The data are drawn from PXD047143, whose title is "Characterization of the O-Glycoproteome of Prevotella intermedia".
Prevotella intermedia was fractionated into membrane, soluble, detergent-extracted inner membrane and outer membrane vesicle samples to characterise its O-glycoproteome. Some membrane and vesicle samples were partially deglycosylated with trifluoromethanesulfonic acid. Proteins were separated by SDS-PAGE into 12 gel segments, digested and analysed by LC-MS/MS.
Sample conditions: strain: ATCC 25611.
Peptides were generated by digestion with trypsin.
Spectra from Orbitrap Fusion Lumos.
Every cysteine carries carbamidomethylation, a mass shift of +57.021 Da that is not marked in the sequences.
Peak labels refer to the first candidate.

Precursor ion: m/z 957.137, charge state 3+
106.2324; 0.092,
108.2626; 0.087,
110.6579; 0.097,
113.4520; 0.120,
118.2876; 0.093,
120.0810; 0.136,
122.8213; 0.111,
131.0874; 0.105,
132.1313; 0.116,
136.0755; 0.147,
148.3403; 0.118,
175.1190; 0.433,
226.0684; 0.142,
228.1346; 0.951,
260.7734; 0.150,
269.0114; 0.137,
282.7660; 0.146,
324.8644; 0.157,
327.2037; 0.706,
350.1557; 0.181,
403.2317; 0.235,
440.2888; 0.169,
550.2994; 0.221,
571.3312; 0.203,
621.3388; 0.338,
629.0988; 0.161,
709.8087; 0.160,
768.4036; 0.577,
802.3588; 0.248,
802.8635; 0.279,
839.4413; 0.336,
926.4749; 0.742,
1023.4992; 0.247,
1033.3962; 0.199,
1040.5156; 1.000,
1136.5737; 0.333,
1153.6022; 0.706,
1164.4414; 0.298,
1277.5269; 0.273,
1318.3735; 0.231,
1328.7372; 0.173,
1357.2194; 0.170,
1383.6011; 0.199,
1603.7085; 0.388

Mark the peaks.
1040.5156: y9; 228.1346: b2; 926.4749: y8; 327.2037: b3; 1153.6022: y10; 768.4036: y6; 175.1190: y1; 1603.7085: b14; 621.3388: y5; 839.4413: y7; 1136.5737: y10-NH3; 802.8635: b14++ isotope; 802.3588: b14++; 1023.4992: y9-NH3; 403.2317: y3; 550.2994: y4; 571.3312: b5; 440.2888: b4; 120.0810: imm(F)

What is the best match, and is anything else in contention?
LNVLMGEKDEETEDILNSAFAFLDR
Probability: 99%
Alternatives: nothing close

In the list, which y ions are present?
y1, y3, y4, y5, y6, y7, y8, y9 and y10.

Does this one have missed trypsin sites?
Uncut after K8; total 1.